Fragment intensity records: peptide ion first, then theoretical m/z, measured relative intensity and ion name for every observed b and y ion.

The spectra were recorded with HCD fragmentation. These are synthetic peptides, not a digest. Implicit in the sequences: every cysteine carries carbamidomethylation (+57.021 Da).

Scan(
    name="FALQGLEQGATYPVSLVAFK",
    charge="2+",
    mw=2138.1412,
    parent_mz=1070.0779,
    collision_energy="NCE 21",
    data=[(147.1128, 60, "y1"), (219.1128, 80, "b2"), (294.1812, 210, "y2"), (332.1969, 110, "b3"), (365.2183, 530, "y3"), (460.2554, 280, "b4"), (464.2867, 210, "y4"), (517.2769, 120, "b5"), (577.3708, 70, "y5"), (630.3610, 330, "b6"), (664.4028, 220, "y6"), (759.4036, 370, "b7"), (840.4538, 30, "y16^2"), (860.5240, 1000, "y8"), (887.4622, 490, "b8"), (904.4831, 370, "y17^2"), (944.4836, 170, "b9"), (961.0251, 330, "y18^2"), (996.5436, 10, "y19^2"), (1015.5208, 320, "b10"), (1023.5873, 480, "y9"), (1116.5684, 260, "b11"), (1124.6350, 460, "y10"), (1195.6721, 210, "y11"), (1252.6936, 650, "y12"), (1279.6317, 240, "b12"), (1380.7522, 350, "y13"), (1475.7529, 60, "b14"), (1509.7948, 350, "y14"), (1562.7849, 10, "b15"), (1622.8788, 60, "y15"), (1675.8690, 20, "b16"), (1679.9003, 200, "y16"), (1774.9374, 80, "b17"), (1845.9745, 30, "b18")]
)

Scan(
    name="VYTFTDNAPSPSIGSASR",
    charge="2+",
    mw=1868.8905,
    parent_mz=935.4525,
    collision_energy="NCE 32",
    data=[(175.1190, 20, "y1"), (262.1510, 30, "y2"), (263.1390, 110, "b2"), (333.1881, 20, "y3"), (364.1867, 80, "b3"), (420.2201, 30, "y4"), (477.2416, 130, "y5"), (479.7513, 10, "y10^2"), (590.3256, 30, "y6"), (677.3577, 10, "y7"), (774.4105, 170, "y8"), (861.4424, 60, "y9"), (912.4098, 40, "b8"), (958.4952, 1000, "y10"), (1029.5323, 160, "y11"), (1143.5753, 130, "y12"), (1258.6022, 110, "y13"), (1359.6499, 110, "y14"), (1506.7183, 40, "y15"), (1607.7660, 30, "y16"), (1608.7540, 20, "b16")]
)

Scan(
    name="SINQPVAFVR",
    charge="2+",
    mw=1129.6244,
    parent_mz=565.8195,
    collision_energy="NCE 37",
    data=[(175.1190, 140, "y1"), (201.1234, 230, "b2"), (274.1874, 30, "y2"), (315.1663, 80, "b3"), (344.7107, 40, "y6^2"), (421.2558, 60, "y3"), (443.2249, 10, "b4"), (492.2929, 150, "y4"), (591.3613, 100, "y5"), (688.4141, 1000, "y6"), (816.4727, 100, "y7"), (930.5156, 270, "y8")]
)

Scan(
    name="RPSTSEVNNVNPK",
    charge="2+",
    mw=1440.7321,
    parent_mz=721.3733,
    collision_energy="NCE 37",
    data=[(147.1128, 210, "y1"), (244.1656, 1000, "y2"), (254.1611, 40, "b2"), (358.2085, 200, "y3"), (379.1956, 20, "b7^2"), (436.2170, 50, "b8^2"), (442.2408, 20, "b4"), (457.2769, 20, "y4"), (493.2385, 160, "b9^2"), (529.2729, 30, "b5"), (542.7727, 50, "b10^2"), (648.3206, 20, "b12^2"), (658.3155, 270, "b6"), (685.3628, 10, "y6"), (757.3839, 180, "b7"), (871.4268, 290, "b8"), (985.4697, 530, "b9"), (1084.5382, 170, "b10"), (1101.5535, 40, "y10"), (1188.5854, 20, "y11"), (1198.5811, 520, "b11")]
)

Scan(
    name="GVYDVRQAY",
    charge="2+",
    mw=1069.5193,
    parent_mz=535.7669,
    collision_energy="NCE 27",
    data=[(157.0972, 260, "b2"), (182.0812, 300, "y1"), (253.1183, 70, "y2"), (320.1605, 50, "b3"), (381.1768, 10, "y3"), (409.7114, 20, "b7^2"), (435.1874, 50, "b4"), (445.2299, 20, "b8^2"), (457.7220, 290, "y7^2"), (507.2562, 10, "y8^2"), (534.2559, 40, "b5"), (537.2780, 250, "y4"), (636.3464, 600, "y5"), (690.3569, 60, "b6"), (751.3734, 720, "y6"), (818.4155, 80, "b7"), (889.4526, 190, "b8"), (914.4366, 1000, "y7")]
)

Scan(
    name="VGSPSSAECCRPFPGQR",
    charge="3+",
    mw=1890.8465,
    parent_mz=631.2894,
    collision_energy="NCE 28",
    data=[(157.0972, 236, "b2"), (175.1190, 65, "y1"), (244.1292, 118, "b3"), (429.2407, 43, "y7^2"), (509.2560, 86, "y8^2"), (589.2713, 129, "y9^2"), (653.7926, 161, "y10^2"), (689.3112, 247, "y11^2"), (732.8271, 591, "y12^2"), (776.3432, 860, "y13^2"), (824.8696, 1000, "y14^2"), (868.3856, 215, "y15^2"), (896.8963, 817, "y16^2")]
)

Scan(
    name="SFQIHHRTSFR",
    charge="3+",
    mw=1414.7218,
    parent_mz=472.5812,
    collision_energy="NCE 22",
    data=[(235.1077, 122, "b2"), (333.6877, 49, "y5^2"), (363.1663, 73, "b3"), (402.2172, 244, "y6^2"), (453.7383, 24, "b7^2"), (470.7466, 390, "y7^2"), (527.2887, 415, "y8^2"), (591.3180, 1000, "y9^2"), (613.3093, 49, "b5"), (664.8522, 24, "y10^2")]
)

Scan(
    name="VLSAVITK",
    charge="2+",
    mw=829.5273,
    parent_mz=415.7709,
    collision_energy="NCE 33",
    data=[(147.1128, 680, "y1"), (213.1598, 300, "b2"), (248.1605, 630, "y2"), (361.2445, 430, "y3"), (371.2289, 260, "b4"), (460.3130, 110, "y4"), (531.3501, 130, "y5"), (618.3821, 1000, "y6"), (731.4662, 310, "y7")]
)

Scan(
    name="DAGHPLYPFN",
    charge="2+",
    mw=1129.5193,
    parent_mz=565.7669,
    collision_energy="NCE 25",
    data=[(133.0608, 550, "y1"), (187.0713, 10, "b2"), (280.1292, 90, "y2"), (377.1819, 630, "y3"), (377.6796, 50, "b7^2"), (381.1517, 130, "b4"), (426.2060, 310, "b8^2"), (499.7402, 40, "b9^2"), (540.2453, 60, "y4"), (591.2885, 120, "b6"), (750.3821, 20, "y6"), (754.3519, 1000, "b7"), (851.4046, 40, "b8"), (944.4625, 10, "y8"), (998.4730, 430, "b9")]
)

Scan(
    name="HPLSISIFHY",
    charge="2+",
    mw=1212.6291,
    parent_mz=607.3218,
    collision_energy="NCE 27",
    data=[(235.1190, 815, "b2"), (319.1401, 667, "y2"), (348.2030, 74, "b3"), (448.2554, 111, "b8^2"), (466.2085, 222, "y3"), (516.7849, 629, "b9^2"), (538.7924, 1000, "y9^2"), (579.2925, 37, "y4"), (635.3511, 37, "b6"), (666.3246, 148, "y5"), (748.4352, 148, "b7"), (779.4086, 111, "y6"), (866.4407, 519, "y7"), (895.5036, 667, "b8"), (979.5247, 556, "y8"), (1076.5775, 667, "y9")]
)

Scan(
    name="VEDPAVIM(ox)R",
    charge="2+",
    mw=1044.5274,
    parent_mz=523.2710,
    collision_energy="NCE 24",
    data=[(175.1190, 30, "y1"), (229.1183, 760, "b2"), (322.1544, 60, "y2"), (344.1452, 560, "b3"), (351.7020, 650, "y6^2"), (409.2155, 440, "y7^2"), (435.2384, 240, "y3"), (441.1980, 20, "b4"), (473.7368, 30, "y8^2"), (512.2351, 50, "b5"), (534.3068, 130, "y4"), (605.3439, 110, "y5"), (611.3035, 80, "b6"), (702.3967, 1000, "y6"), (724.3876, 20, "b7"), (817.4236, 990, "y7"), (946.4662, 150, "y8")]
)

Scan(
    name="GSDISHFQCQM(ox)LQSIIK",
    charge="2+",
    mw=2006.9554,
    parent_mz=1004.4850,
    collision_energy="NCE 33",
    data=[(147.1128, 590, "y1"), (260.0877, 350, "b3"), (260.1969, 1000, "y2"), (373.1718, 150, "b4"), (373.2809, 240, "y3"), (460.2038, 130, "b5"), (460.3130, 700, "y4"), (580.7431, 250, "b10^2"), (588.3715, 330, "y5"), (597.2627, 650, "b6"), (654.2608, 830, "b11^2"), (701.4556, 270, "y6"), (710.8029, 170, "b12^2"), (744.3311, 760, "b7"), (774.8867, 390, "y12^2"), (848.4910, 50, "y7"), (872.3897, 640, "b8"), (976.5496, 50, "y8"), (1032.4204, 230, "b9"), (1136.5802, 270, "y9"), (1160.4789, 450, "b10"), (1264.6388, 210, "y10"), (1307.5143, 240, "b11"), (1411.7073, 300, "y11"), (1420.5984, 190, "b12"), (1548.6570, 60, "b13")]
)